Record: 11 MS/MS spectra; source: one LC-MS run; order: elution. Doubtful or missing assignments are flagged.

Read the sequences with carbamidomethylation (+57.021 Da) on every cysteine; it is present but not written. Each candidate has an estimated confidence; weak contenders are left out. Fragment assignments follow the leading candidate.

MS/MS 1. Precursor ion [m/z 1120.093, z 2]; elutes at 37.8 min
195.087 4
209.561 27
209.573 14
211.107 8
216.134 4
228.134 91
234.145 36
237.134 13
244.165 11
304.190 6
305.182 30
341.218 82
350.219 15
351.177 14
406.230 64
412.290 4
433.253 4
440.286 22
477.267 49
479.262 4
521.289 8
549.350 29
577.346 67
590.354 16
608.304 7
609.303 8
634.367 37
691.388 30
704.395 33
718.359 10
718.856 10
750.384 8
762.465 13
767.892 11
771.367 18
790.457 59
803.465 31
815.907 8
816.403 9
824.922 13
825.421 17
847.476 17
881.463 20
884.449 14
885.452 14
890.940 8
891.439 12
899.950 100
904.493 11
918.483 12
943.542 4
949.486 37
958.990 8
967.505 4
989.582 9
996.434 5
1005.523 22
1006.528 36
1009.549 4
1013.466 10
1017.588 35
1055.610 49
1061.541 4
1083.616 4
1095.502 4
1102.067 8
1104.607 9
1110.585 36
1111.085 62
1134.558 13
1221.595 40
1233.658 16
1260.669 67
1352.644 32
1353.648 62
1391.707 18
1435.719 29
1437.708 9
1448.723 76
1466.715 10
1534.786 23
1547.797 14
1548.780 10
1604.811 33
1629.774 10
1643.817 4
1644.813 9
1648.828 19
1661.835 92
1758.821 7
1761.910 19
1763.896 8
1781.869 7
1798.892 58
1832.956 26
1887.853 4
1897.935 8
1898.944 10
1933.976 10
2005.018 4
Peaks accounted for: 195.087 (internal HG); 211.107 (b2-17); 216.134 (y2-18); 228.134 (b2); 234.145 (y2); 237.134 (internal VH); 305.182 (y3); 341.218 (b3); 350.219 (internal IVH); 351.177 (internal VHGG); 406.230 (y4); 412.290 (a4); 440.286 (b4); 477.267 (y5); 549.350 (a5); 577.346 (b5); 590.354 (y6); 634.367 (b6); 691.388 (b7); 704.395 (y7); 718.359 (b15(2+)); 718.856 (b15(2+) M+1); 762.465 (a8); 767.892 (b16(2+)); 790.457 (b8); 803.465 (y8); 815.907 (b17-18(2+)); 816.403 (b17-17(2+)); 824.922 (b17(2+)); 825.421 (b17(2+) M+1); 847.476 (b9); 881.463 (b18(2+)); 890.940 (y19-18(2+)); 891.439 (y19-17(2+)); 899.950 (y19(2+)); 904.493 (b10); 918.483 (y9); 949.486 (y20(2+)); 958.990 (b20-17(2+)); 967.505 (b20(2+)); 1005.523 (y10); 1006.528 (y10 M+1); 1017.588 (b11); 1061.541 (y22-17(2+)); 1104.607 (b12); 1110.585 (precursor-18(2+)); 1111.085 (precursor-17(2+)); 1134.558 (y11); 1221.595 (y12); 1233.658 (b13); 1391.707 (y14); 1435.719 (b15); 1448.723 (y15); 1534.786 (b16); 1547.797 (y16); 1604.811 (y17); 1643.817 (y18-18); 1644.813 (y18-17); 1648.828 (b17); 1661.835 (y18); 1761.910 (b18); 1781.869 (y19-17); 1798.892 (y19); 1832.956 (b19); 2005.018 (b21)
Peptide matches:
#1 VQIVHGGVGGISESDVNLATASK selected as M+1, probability 0.99

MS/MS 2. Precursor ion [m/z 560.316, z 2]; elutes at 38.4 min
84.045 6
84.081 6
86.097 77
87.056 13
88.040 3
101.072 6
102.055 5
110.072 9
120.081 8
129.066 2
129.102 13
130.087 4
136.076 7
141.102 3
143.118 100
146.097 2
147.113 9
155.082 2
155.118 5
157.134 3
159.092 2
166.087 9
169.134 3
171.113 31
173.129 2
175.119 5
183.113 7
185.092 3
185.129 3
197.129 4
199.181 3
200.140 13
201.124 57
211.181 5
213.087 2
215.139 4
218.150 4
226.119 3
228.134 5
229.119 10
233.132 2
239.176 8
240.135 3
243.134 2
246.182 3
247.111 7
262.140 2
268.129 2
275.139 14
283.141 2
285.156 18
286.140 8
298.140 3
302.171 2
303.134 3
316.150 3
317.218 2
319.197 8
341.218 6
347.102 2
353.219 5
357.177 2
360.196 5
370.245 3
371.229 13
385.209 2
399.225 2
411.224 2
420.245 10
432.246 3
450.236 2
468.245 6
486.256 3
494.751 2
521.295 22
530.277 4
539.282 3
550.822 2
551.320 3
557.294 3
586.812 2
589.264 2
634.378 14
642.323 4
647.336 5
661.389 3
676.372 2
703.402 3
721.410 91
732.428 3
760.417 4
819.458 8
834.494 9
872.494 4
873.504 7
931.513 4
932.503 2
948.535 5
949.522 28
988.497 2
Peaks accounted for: 84.081 (imm K-17); 86.097 (imm L/I); 129.102 (y1-18); 130.087 (y1-17); 143.118 (a2); 147.113 (y1); 171.113 (b2); 197.129 (internal IT-18); 200.140 (y2-18); 201.124 (y2-17); 215.139 (internal IT); 218.150 (y2); 229.119 (internal LN(deam)); 268.129 (b3-18); 286.140 (b3); 298.140 (internal N(deam)IS-18); 302.171 (y3-17); 316.150 (internal N(deam)IS); 319.197 (y3); 371.229 (a4); 399.225 (b4); 420.245 (y4); 468.245 (b5-18); 486.256 (b5); 521.295 (y5); 634.378 (y6); 703.402 (y7-18); 721.410 (y7); 834.494 (y8); 931.513 (y9-18); 932.503 (y9-17); 949.522 (y9)
Peptide matches:
#1 GLN(deam)ISITTTAK, probability 0.99

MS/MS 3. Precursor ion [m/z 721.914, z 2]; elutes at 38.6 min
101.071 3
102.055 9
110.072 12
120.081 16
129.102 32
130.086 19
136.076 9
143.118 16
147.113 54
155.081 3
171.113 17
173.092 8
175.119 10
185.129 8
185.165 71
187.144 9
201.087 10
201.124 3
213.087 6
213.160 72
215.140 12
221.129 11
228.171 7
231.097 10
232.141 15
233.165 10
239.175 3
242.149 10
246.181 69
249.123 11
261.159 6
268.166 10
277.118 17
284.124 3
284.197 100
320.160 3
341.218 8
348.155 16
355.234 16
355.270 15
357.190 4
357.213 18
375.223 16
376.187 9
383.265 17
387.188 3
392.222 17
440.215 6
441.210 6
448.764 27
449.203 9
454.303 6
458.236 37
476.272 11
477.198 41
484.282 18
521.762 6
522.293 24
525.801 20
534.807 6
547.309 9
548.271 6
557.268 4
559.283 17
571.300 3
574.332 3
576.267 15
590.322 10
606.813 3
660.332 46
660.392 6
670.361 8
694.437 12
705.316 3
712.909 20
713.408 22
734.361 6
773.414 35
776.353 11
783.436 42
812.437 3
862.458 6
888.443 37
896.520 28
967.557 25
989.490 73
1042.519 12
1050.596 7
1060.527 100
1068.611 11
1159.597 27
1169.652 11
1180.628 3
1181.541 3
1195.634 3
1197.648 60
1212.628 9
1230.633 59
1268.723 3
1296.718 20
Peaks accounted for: 102.055 (imm E); 129.102 (y1-18); 130.086 (y1-17); 147.113 (y1); 228.171 (y2-18); 246.181 (y2); 357.190 (b3); 357.213 (y3-18); 375.223 (y3); 392.222 (b7(2+)); 448.764 (b8(2+)); 476.272 (y4); 484.282 (b9(2+)); 525.801 (b10-18(2+)); 534.807 (b10(2+)); 547.309 (y5); 557.268 (b5); 590.322 (b11-18(2+)); 660.392 (y6); 712.909 (precursor-18(2+)); 713.408 (precursor-17(2+)); 783.436 (b7); 896.520 (b8); 967.557 (b9); 1050.596 (b10-18); 1068.611 (b10); 1169.652 (a11); 1180.628 (b11-17); 1197.648 (b11); 1268.723 (a12); 1296.718 (b12)
Peptide matches:
#1 RAEAELLLATEVK, probability 0.99

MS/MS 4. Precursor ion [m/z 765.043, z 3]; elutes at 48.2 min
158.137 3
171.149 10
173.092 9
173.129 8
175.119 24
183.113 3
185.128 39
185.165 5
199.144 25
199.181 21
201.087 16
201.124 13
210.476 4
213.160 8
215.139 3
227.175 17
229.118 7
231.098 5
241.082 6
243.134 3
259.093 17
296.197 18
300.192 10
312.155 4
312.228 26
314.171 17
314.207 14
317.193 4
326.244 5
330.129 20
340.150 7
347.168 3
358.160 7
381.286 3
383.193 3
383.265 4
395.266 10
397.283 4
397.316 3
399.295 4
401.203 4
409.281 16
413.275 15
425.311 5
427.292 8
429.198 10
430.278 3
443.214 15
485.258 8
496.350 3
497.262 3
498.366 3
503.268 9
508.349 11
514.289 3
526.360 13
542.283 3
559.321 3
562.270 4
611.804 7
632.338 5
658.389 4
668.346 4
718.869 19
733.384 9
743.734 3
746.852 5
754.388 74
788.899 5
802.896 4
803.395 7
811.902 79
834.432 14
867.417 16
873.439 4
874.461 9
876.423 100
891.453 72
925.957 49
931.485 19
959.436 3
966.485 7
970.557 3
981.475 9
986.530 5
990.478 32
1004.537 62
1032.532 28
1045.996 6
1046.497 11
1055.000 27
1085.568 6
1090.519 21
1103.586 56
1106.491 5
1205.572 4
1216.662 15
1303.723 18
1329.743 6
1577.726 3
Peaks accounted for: 171.149 (internal VV-28); 173.092 (internal AT); 175.119 (y1); 185.128 (b2); 185.165 (internal IV-28); 199.144 (internal VV); 201.087 (internal AE); 201.124 (internal EV-28); 213.160 (internal IV); 215.139 (internal TI); 229.118 (internal EV); 231.098 (internal EE-28); 241.082 (internal EE-18); 243.134 (y4-18(2+)); 259.093 (internal EE); 296.197 (internal TIV-18); 314.171 (b3); 314.207 (internal TIV); 330.129 (internal AEE); 340.150 (internal EEV-18); 347.168 (y3); 358.160 (internal EEV); 401.203 (internal N(deam)ATI); 429.198 (internal AEEV); 443.214 (b4); 485.258 (y4-18); 503.268 (y4); 514.289 (a5); 542.283 (b5); 562.270 (y9(2+)); 611.804 (y10(2+)); 668.346 (y11(2+)); 718.869 (y12(2+)); 754.388 (y13(2+)); 802.896 (y14-18(2+)); 803.395 (y14-17(2+)); 811.902 (y14(2+)); 867.417 (y15-18(2+)); 876.423 (y15(2+)); 925.957 (y16(2+)); 959.436 (y8-17); 981.475 (y17-18(2+)); 990.478 (y17(2+)); 1045.996 (y18-18(2+)); 1046.497 (y18-18(2+) M+1); 1055.000 (y18(2+)); 1090.519 (y19(2+)); 1205.572 (y10-17)
Peptide matches:
#1 IAEEVEN(deam)ATIVFVVCDRGDR, probability 0.99

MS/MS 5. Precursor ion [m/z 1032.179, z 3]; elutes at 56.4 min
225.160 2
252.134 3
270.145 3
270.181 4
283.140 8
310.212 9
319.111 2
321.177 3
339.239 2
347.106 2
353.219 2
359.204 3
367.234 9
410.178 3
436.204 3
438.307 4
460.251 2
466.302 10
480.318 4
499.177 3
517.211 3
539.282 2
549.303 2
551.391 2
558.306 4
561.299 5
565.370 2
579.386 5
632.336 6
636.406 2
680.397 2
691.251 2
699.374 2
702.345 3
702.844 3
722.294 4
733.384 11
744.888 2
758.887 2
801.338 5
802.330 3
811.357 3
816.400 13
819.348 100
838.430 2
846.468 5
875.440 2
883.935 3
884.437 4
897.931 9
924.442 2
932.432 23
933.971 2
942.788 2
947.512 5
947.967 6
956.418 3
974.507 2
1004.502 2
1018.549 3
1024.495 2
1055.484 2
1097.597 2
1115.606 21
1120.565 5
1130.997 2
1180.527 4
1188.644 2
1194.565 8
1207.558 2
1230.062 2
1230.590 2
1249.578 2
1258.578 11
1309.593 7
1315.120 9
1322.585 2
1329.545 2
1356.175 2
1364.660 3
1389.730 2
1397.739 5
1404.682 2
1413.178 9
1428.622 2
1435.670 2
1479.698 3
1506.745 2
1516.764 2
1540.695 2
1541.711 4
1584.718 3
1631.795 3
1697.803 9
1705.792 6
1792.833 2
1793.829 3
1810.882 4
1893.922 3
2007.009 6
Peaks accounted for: 270.181 (b3); 310.212 (internal PVI); 321.177 (y3); 339.239 (a4); 353.219 (internal GVPV); 367.234 (b4); 410.178 (y8(2+)); 436.204 (y4); 438.307 (a5); 466.302 (b5); 499.177 (internal PGNDD); 551.391 (a6); 565.370 (internal PVIGVV); 579.386 (b6); 636.406 (b7); 722.294 (y7); 801.338 (y8-18); 819.348 (y8); 932.432 (y9); 1130.997 (y21(2+)); 1180.527 (y22(2+)); 1194.565 (y11); 1230.062 (y23(2+)); 1249.578 (y24-18(2+)); 1258.578 (y24(2+)); 1309.593 (y12); 1315.120 (y25(2+)); 1364.660 (y26(2+)); 1389.730 (b14); 1413.178 (y27(2+)); 1479.698 (y14); 1705.792 (y16); 1792.833 (y17); 1793.829 (y17 M+1)
Peptide matches:
#1 LGVPVIGVVDTN(deam)HSPEGIDYVIPGNDDSSK, probability 0.90

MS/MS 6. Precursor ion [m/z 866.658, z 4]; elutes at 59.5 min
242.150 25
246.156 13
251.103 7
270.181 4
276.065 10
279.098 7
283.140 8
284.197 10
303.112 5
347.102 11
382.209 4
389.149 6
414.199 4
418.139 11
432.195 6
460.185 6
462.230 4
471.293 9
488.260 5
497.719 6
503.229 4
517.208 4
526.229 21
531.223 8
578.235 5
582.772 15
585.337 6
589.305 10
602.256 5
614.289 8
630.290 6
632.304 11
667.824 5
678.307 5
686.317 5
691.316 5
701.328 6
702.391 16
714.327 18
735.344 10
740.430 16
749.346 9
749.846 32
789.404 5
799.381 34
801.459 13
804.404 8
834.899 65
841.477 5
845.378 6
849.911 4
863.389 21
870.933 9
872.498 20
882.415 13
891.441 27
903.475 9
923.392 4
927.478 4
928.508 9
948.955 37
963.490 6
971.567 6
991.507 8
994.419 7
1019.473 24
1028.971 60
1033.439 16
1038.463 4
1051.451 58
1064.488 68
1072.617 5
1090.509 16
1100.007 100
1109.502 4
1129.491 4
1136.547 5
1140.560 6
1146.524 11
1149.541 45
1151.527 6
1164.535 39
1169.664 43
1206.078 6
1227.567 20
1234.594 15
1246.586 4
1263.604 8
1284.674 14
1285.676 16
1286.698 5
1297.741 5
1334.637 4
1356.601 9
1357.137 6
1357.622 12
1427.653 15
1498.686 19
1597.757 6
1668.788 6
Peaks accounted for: 242.150 (b2); 246.156 (y2); 270.181 (internal GLV); 276.065 (internal CD); 284.197 (internal LVA); 303.112 (internal AAC); 347.102 (internal ACD); 389.149 (internal CDI); 414.199 (b4); 418.139 (internal AACD); 460.185 (internal ACDI); 462.230 (y4); 614.289 (y10(2+)); 678.307 (b6); 686.317 (y18(3+)); 714.327 (y12(2+)); 735.344 (y6); 749.346 (b7); 749.846 (y13(2+)); 799.381 (y14(2+)); 834.899 (y15(2+)); 845.378 (b9-18); 863.389 (b9); 882.415 (y7); 891.441 (y16(2+)); 948.955 (y17(2+)); 1019.473 (y8); 1028.971 (y18(2+)); 1033.439 (b11-18); 1051.451 (b11); 1064.488 (y19(2+)); 1090.509 (y9); 1100.007 (y20(2+)); 1136.547 (a12); 1146.524 (b12-18); 1149.541 (y21(2+)); 1164.535 (b12); 1206.078 (y22(2+)); 1227.567 (y10); 1234.594 (y23(2+)); 1246.586 (b13-17); 1263.604 (b13); 1334.637 (b14); 1356.601 (y11); 1357.137 (y26(2+)); 1427.653 (y12); 1498.686 (y13); 1597.757 (y14); 1668.788 (y15)
Peptide matches:
#1 IQGDTYAGGMGLVAACDIAVAAEHAHFCLSEAR selected as M+2, probability 0.99

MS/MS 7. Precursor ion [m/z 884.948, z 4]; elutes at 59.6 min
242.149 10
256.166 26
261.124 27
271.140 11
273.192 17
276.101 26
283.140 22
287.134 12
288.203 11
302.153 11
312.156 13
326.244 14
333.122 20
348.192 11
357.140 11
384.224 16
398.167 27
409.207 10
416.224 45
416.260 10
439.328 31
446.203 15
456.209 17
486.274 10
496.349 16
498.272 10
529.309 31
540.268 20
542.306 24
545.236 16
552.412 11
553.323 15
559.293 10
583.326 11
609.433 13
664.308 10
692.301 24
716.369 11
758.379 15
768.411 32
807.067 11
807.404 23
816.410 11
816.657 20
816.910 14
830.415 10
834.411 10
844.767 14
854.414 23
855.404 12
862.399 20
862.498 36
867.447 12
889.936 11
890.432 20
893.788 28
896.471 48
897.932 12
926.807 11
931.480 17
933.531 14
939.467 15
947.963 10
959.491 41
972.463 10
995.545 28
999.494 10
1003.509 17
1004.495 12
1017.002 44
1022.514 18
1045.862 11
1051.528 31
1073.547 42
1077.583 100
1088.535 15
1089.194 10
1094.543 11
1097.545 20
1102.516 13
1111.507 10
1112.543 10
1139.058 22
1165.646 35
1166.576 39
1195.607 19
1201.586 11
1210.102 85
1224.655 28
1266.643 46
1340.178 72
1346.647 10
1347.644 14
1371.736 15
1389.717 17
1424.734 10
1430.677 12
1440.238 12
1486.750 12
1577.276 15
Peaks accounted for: 242.149 (internal QL); 256.166 (b3); 271.140 (internal AAQ); 287.134 (internal AQS); 288.203 (y2); 348.192 (internal TVF); 384.224 (b4); 416.260 (y3); 498.272 (y8(2+)); 553.323 (y4); 583.326 (y10(2+)); 768.411 (y6); 807.067 (y21(3+)); 807.404 (y21(3+) M+1); 844.767 (y22(3+)); 893.788 (y23(3+)); 896.471 (y7); 926.807 (y24(3+)); 959.491 (y17(2+)); 995.545 (y8); 1003.509 (y26(3+)); 1004.495 (b10); 1017.002 (y18(2+)); 1022.514 (y27(3+)); 1051.528 (y28(3+)); 1073.547 (y19(2+)); 1165.646 (y10); 1166.576 (y20(2+)); 1201.586 (y21-17(2+)); 1210.102 (y21(2+)); 1266.643 (y22(2+)); 1340.178 (y23(2+)); 1389.717 (y24(2+)); 1424.734 (y12); 1440.238 (y25(2+)); 1486.750 (b14-17)
Peptide matches:
#1 LAAQSGETVFLSWLDGHEGLCVGLVQSQHQLR selected as M+1, probability 0.99

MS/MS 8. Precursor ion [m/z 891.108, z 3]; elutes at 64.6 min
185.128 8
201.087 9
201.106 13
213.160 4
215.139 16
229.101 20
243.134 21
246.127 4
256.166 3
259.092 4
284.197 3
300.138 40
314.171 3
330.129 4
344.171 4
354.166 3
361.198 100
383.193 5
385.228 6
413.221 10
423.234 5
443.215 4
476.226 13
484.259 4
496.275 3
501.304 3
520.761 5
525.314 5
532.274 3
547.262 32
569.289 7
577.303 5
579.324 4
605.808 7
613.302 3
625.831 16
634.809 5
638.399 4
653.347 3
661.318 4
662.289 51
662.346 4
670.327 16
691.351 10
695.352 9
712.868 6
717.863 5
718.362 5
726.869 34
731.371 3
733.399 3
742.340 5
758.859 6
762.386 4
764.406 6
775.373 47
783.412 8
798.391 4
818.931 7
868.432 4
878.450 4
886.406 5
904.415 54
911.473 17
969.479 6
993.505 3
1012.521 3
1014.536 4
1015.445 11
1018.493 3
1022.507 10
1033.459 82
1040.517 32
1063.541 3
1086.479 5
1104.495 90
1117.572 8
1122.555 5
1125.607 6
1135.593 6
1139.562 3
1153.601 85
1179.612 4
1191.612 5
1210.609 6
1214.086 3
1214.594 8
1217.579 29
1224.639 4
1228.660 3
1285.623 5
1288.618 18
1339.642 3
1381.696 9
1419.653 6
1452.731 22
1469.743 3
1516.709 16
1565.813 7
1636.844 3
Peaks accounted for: 185.128 (internal AL); 201.087 (internal AE); 201.106 (internal PM-28); 215.139 (a2); 229.101 (internal PM); 243.134 (b2); 256.166 (internal ALA); 259.092 (internal EE); 300.138 (internal PMA); 314.171 (internal LAE); 330.129 (internal AEE); 344.171 (y2-17); 361.198 (y2); 413.221 (internal ALPM); 423.234 (internal HTAL); 443.215 (internal LAEE); 476.226 (y3); 484.259 (internal PMALA); 520.761 (b10(2+)); 547.262 (y4); 577.303 (b11(2+)); 613.302 (internal PMALAE); 625.831 (b12(2+)); 662.289 (y5); 691.351 (b13(2+)); 717.863 (b14-18(2+)); 718.362 (b14-17(2+)); 726.869 (b14(2+)); 731.371 (b7); 758.859 (y13(2+)); 775.373 (y6); 783.412 (b15(2+)); 818.931 (b16(2+)); 868.432 (b8); 886.406 (y7-18); 904.415 (y7); 969.479 (b9); 1012.521 (a10); 1015.445 (y8-18); 1022.507 (b10-18); 1033.459 (y8); 1040.517 (b10); 1086.479 (y9-18); 1104.495 (y9); 1125.607 (a11); 1135.593 (b11-18); 1153.601 (b11); 1214.086 (y22(2+)); 1214.594 (y22(2+) M+1); 1217.579 (y10); 1288.618 (y11); 1381.696 (b13); 1419.653 (y12); 1452.731 (b14); 1516.709 (y13); 1565.813 (b15); 1636.844 (b16)
Peptide matches:
#1 LEFGQGVHTALPMALAEELDADWR selected as M+2, probability 0.99

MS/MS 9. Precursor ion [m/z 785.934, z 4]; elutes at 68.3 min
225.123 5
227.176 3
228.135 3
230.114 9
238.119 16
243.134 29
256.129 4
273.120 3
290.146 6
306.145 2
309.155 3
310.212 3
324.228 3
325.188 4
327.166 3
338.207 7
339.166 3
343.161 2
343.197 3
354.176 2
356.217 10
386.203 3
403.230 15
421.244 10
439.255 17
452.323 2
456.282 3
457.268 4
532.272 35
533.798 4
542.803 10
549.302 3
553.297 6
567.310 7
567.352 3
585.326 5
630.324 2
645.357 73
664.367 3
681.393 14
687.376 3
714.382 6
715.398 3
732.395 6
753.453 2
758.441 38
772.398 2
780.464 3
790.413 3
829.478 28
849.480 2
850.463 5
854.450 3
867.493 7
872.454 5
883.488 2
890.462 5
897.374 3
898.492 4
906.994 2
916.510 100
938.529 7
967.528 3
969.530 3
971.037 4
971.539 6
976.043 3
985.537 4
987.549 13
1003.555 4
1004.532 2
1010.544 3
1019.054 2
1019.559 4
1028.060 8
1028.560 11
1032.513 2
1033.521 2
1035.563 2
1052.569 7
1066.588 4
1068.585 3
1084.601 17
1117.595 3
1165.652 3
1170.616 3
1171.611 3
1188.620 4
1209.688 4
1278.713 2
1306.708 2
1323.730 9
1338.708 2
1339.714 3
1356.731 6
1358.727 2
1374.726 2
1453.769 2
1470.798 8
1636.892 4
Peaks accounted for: 225.123 (b2-18); 227.176 (internal LL); 228.135 (internal LN); 230.114 (internal TQ); 238.119 (internal PAS-18); 243.134 (b2); 256.129 (internal PAS); 273.120 (y2-17); 290.146 (y2); 306.145 (internal FGT); 324.228 (internal PLL); 325.188 (internal LTQ-18); 327.166 (internal PASA); 338.207 (b3-18); 343.161 (internal LDN); 343.197 (internal LTQ); 356.217 (b3); 386.203 (y3-17); 403.230 (y3); 439.255 (b4-18); 452.323 (internal KPLL); 456.282 (internal LLTQ); 457.268 (b4); 532.272 (y4); 533.798 (y10-18(2+)); 542.803 (y10(2+)); 553.297 (internal PLLDN); 567.310 (b5-18); 585.326 (b5); 645.357 (y5); 714.382 (b6-18); 732.395 (b6); 758.441 (y6); 829.478 (y7); 872.454 (b8-18); 890.462 (b8); 898.492 (y8-18); 916.510 (y8); 967.528 (y18-17(2+)); 969.530 (y9-18); 971.037 (b18(2+)); 971.539 (b18(2+) M+1); 976.043 (y18(2+)); 985.537 (b9-18); 987.549 (y9); 1003.555 (b9); 1019.054 (b19-18(2+)); 1019.559 (b19-18(2+) M+1); 1028.060 (b19(2+)); 1028.560 (b19(2+) M+1); 1066.588 (y10-18); 1068.585 (y20(2+)); 1084.601 (y10); 1117.595 (b10); 1170.616 (b11-18); 1171.611 (b11-18 M+1); 1188.620 (b11); 1374.726 (b13); 1636.892 (y15)
Peptide matches:
#1 ELLTQFGTLNASVKPLLDNPASAILEIDR selected as M+2, probability 0.99

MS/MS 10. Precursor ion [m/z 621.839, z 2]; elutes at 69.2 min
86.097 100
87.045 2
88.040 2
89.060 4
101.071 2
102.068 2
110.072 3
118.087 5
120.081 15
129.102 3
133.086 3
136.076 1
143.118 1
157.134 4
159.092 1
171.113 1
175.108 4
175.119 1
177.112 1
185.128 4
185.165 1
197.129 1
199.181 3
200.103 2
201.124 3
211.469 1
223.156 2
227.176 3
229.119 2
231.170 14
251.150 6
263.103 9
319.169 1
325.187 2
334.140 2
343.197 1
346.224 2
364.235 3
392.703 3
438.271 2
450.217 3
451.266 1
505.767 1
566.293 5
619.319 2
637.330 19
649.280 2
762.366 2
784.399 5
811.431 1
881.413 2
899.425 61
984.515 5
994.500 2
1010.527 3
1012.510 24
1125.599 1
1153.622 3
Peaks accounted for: 86.097 (imm L/I); 88.040 (imm D); 110.072 (imm H); 118.087 (y1); 120.081 (imm F); 199.181 (internal LL-28); 201.124 (internal LS); 223.156 (a2); 227.176 (internal LL); 229.119 (internal DL); 231.170 (y2); 251.150 (b2); 263.103 (internal FD); 319.169 (b6(2+)); 334.140 (internal DAF); 346.224 (b3-18); 364.235 (b3); 392.703 (b7(2+)); 450.217 (b8(2+)); 451.266 (b4); 566.293 (b5); 619.319 (b6-18); 637.330 (b6); 784.399 (b7); 881.413 (b8-18); 899.425 (b8); 984.515 (a9); 994.500 (b9-18); 1012.510 (b9); 1125.599 (b10)
Peptide matches:
#1 HLLSDAFDLLV, probability 0.99

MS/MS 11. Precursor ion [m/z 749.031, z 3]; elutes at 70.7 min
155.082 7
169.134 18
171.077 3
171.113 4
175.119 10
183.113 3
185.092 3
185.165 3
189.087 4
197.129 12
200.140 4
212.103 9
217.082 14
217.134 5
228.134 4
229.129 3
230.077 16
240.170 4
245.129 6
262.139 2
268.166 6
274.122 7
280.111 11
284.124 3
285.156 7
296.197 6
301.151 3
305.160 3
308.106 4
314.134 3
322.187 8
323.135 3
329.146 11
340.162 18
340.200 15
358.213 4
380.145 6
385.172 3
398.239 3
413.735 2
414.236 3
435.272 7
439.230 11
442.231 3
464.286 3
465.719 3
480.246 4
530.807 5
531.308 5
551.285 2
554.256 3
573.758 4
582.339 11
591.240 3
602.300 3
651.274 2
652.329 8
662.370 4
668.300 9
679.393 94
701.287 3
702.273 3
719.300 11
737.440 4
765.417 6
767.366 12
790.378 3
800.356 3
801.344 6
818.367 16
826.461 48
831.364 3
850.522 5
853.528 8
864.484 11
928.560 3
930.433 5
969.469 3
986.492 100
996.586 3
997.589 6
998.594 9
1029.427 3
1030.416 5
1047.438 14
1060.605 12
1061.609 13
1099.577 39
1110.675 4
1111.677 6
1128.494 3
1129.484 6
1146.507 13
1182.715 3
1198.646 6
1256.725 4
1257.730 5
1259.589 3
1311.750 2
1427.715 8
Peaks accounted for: 175.119 (y1); 189.087 (a2); 200.140 (internal QV-28); 212.103 (internal PN); 217.082 (b2); 217.134 (internal FP-28); 228.134 (internal QV); 230.077 (internal N(deam)N); 245.129 (internal FP); 274.122 (internal LC); 280.111 (internal CF-28); 305.160 (y2-17); 308.106 (internal CF); 322.187 (y2); 329.146 (internal VN(deam)N); 340.162 (internal PNQ); 340.200 (y5(2+)); 358.213 (internal PFI); 380.145 (b3); 413.735 (y6(2+)); 435.272 (y3); 439.230 (internal PNQV); 442.231 (internal N(deam)NVL); 554.256 (internal PNQVN(deam)); 582.339 (y4); 591.240 (b5); 662.370 (y5-17); 668.300 (internal PNQVN(deam)N); 679.393 (y5); 701.287 (b6-18); 702.273 (b6-17); 719.300 (b6); 790.378 (a7); 800.356 (b7-18); 801.344 (b7-17); 818.367 (b7); 826.461 (y6); 969.469 (y7-17); 986.492 (y7); 1029.427 (b9-18); 1030.416 (b9-17); 1047.438 (b9); 1099.577 (y8); 1128.494 (b10-18); 1129.484 (b10-17); 1146.507 (b10); 1198.646 (y9); 1259.589 (b11); 1427.715 (y11)
Peptide matches:
#1 TDYPNQVN(deam)NVLCFPFIFR, probability 0.65
#2 TDYPNQVNN(deam)VLCFPFIFR, probability 0.30

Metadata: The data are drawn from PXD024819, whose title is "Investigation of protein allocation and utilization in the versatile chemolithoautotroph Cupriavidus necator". The specimen is from Cupriavidus necator H16. Conditions of this sample: strain: H16 (DSM 428); genome: GCA_000009285.2; material: whole cells; setting: chemostat steady state; medium: minimal medium, ammonium limitation (fructose carbon source); dilution rate: 0.25 per hour. Protease: trypsin. Spectra from Q Exactive HF, fragmentation method HCD.